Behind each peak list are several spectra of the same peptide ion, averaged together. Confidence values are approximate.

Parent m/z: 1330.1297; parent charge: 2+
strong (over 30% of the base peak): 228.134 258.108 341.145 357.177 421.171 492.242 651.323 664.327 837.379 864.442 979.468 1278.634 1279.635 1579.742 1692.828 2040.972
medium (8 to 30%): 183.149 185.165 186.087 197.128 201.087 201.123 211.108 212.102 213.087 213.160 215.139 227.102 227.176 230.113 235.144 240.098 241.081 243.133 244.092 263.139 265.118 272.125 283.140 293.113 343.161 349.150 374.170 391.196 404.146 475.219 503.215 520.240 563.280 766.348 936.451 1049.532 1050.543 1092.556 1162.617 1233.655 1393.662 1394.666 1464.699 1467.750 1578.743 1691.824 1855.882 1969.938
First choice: VQEYVANYIN(deam)ADWIDSLTATSER (0.95)
Modifications: deamidation on N10
Chemical formula: C117H175N29O42
Calculated mass: 2658.2449 Da
Share of listed intensity explained: 66%
Order taken from the database: V1-Q2, S16-L17, S21-R23
Matched peaks:
- int AN, 186.09
- int LT-H2O, 197.13
- int SL, 201.12
- b2-NH3, 211.11
- int LT, 215.14
- b2, 228.13
- int QE-CO, 230.11
- int YV-CO, 235.14
- int QE-H2O, 240.10
- int QE, 258.11
- int YV, 263.14
- int EY-CO, 265.12
- int EY, 293.11
- int ANY, 349.15
- b3, 357.18
- y3-NH3, 374.17
- y3, 391.20
- int QEY, 421.17
- y4-NH3, 475.22
- y4, 492.24
- b4-NH3, 503.22
- b4, 520.24
- y5, 563.28
- y6, 664.33
- y8, 864.44
- y9, 979.47
- y10, 1092.56
- y11, 1278.63
- y11 iso1, 1279.64
- y12, 1393.66
- y12 iso1, 1394.67
- y13, 1464.70
- y14, 1579.74
- y15, 1692.83
- y16, 1855.88
- y17, 1969.94
- y18, 2040.97

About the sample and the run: Sample source (organism): Escherichia coli. Fragmentation type: HCD.